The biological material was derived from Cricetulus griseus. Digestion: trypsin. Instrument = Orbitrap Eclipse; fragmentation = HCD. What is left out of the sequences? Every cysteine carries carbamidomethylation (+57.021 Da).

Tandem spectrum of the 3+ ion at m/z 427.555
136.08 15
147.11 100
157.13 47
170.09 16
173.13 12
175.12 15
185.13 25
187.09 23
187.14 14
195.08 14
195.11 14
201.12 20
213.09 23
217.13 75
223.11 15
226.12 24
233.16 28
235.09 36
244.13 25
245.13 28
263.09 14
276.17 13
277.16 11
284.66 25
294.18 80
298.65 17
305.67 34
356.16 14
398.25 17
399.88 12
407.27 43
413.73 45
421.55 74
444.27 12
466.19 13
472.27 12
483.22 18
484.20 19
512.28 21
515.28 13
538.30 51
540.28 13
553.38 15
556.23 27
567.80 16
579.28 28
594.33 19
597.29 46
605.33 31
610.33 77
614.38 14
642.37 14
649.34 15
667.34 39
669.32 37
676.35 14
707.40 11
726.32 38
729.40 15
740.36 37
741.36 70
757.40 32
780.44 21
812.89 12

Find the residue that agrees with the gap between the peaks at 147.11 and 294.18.
Spacing 147.07 -> phenylalanine (F), residue mass 147.07.

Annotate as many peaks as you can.
147.11: y1, 294.18: y2, 407.27: y3, 538.30: y4, 667.34: y5, 780.44: y6, 512.28: y8^2, 276.17: y2-H2O, 277.16: y2-NH3, 649.34: y5-H2O, 567.80: y9-H2O^2, 483.22: b4-H2O, 484.20: b4-NH3, 597.29: b5-NH3, 298.65: b5-H2O^2, 726.32: b6-NH3, 421.55: precursor-H2O^3

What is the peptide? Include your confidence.
* QEDKLEMLFK (99%)

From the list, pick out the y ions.
y1, y2, y3, y4, y5, y6 and y8.

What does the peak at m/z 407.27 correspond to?
You are looking at y3 at m/z 407.27, which corresponds to the last 3 residues (LFK), charge 1+.